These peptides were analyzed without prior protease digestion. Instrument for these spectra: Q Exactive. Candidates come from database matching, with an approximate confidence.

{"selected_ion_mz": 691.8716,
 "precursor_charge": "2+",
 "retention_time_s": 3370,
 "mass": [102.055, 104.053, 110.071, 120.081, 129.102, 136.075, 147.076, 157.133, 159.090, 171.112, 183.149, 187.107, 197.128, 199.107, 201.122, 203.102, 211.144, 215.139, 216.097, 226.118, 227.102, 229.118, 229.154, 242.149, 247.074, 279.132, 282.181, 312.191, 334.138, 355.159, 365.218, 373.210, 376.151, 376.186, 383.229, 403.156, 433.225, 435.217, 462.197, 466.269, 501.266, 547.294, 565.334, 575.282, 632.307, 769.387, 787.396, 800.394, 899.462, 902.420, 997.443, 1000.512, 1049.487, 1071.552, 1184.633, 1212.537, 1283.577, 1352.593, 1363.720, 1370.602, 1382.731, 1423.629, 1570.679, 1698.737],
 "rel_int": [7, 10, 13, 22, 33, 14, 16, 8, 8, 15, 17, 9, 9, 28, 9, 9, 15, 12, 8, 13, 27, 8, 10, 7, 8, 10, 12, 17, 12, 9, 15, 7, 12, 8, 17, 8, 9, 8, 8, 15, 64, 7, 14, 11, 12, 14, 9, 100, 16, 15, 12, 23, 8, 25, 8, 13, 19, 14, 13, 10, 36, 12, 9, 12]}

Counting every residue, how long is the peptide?
Length: 13 residues.

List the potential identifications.
TPIATVPAMPQEK 99%

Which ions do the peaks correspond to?
501.266 → y4
632.307 → y5
800.394 → y7
899.462 → y8
1000.512 → y9
1071.552 → y10
1184.633 → y11
199.107 → b2
312.191 → b3
383.229 → b4
129.102 → y1-H2O
365.218 → b4-H2O
466.269 → b5-H2O
565.334 → b6-H2O
171.112 → a2
1382.731 → prec
282.181 → PIA internal
355.159 → PQE internal
102.055 → imm E
104.053 → imm M

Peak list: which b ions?
b2, b3 and b4.

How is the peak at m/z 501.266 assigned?
Identity of m/z 501.266: y4 - the last 4 residues (PQEK), charge 1+.

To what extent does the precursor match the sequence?
The computed m/z is 691.8710; the error is therefore +0.8 ppm.

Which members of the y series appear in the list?
y4, y5, y7, y8, y9, y10 and y11.